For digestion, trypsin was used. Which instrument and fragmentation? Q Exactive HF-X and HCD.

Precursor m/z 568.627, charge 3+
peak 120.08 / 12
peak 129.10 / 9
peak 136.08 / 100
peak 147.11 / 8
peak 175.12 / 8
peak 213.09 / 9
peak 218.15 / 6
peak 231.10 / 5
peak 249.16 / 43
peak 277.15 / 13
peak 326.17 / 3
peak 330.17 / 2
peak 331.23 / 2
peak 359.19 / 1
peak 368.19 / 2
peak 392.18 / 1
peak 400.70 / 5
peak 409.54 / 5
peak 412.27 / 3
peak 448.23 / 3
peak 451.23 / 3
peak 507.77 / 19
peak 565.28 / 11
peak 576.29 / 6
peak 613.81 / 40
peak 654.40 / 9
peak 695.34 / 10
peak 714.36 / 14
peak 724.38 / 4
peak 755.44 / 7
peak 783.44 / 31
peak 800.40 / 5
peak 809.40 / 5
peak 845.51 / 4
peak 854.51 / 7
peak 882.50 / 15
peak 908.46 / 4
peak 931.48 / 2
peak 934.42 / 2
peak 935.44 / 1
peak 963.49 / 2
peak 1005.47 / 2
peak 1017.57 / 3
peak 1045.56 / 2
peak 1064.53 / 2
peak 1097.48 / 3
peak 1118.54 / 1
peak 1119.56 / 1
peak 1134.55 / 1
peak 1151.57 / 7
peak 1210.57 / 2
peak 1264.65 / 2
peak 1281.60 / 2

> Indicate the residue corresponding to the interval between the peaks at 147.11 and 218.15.
The two peaks differ by 71.04; this matches alanine (A), residue mass 71.04.

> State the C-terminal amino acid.
K = lysine.

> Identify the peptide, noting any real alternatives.
YLYLSTMERSELAK [99%]

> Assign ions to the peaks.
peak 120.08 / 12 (unknown)
peak 129.10 / 9 (y1-18)
peak 136.08 / 100 (Imm-Y)
peak 147.11 / 8 (y1)
peak 175.12 / 8 (unknown)
peak 213.09 / 9 (unknown)
peak 218.15 / 6 (y2)
peak 231.10 / 5 (unknown)
peak 249.16 / 43 (a2)
peak 277.15 / 13 (b2)
peak 326.17 / 3 (unknown)
peak 330.17 / 2 (internal-SEL)
peak 331.23 / 2 (y3)
peak 359.19 / 1 (unknown)
peak 368.19 / 2 (unknown)
peak 392.18 / 1 (unknown)
peak 400.70 / 5 (unknown)
peak 409.54 / 5 (unknown)
peak 412.27 / 3 (unknown)
peak 448.23 / 3 (unknown)
peak 451.23 / 3 (unknown)
peak 507.77 / 19 (unknown)
peak 565.28 / 11 (unknown)
peak 576.29 / 6 (y10(2+))
peak 613.81 / 40 (unknown)
peak 654.40 / 9 (unknown)
peak 695.34 / 10 (unknown)
peak 714.36 / 14 (y12(2+))
peak 724.38 / 4 (unknown)
peak 755.44 / 7 (unknown)
peak 783.44 / 31 (unknown)
peak 800.40 / 5 (unknown)
peak 809.40 / 5 (unknown)
peak 845.51 / 4 (unknown)
peak 854.51 / 7 (unknown)
peak 882.50 / 15 (unknown)
peak 908.46 / 4 (unknown)
peak 931.48 / 2 (unknown)
peak 934.42 / 2 (unknown)
peak 935.44 / 1 (unknown)
peak 963.49 / 2 (y8)
peak 1005.47 / 2 (unknown)
peak 1017.57 / 3 (unknown)
peak 1045.56 / 2 (unknown)
peak 1064.53 / 2 (y9)
peak 1097.48 / 3 (unknown)
peak 1118.54 / 1 (unknown)
peak 1119.56 / 1 (unknown)
peak 1134.55 / 1 (y10-17)
peak 1151.57 / 7 (y10)
peak 1210.57 / 2 (unknown)
peak 1264.65 / 2 (y11)
peak 1281.60 / 2 (unknown)
Further peaks fit a co-eluting peptide: LRAALEEVYPDLTPEENRR/4 at m/z 568.55, with y1 175.12, b4 412.27, b6 654.40, b7 783.44, y6 800.40, b8 882.50, b9 1045.56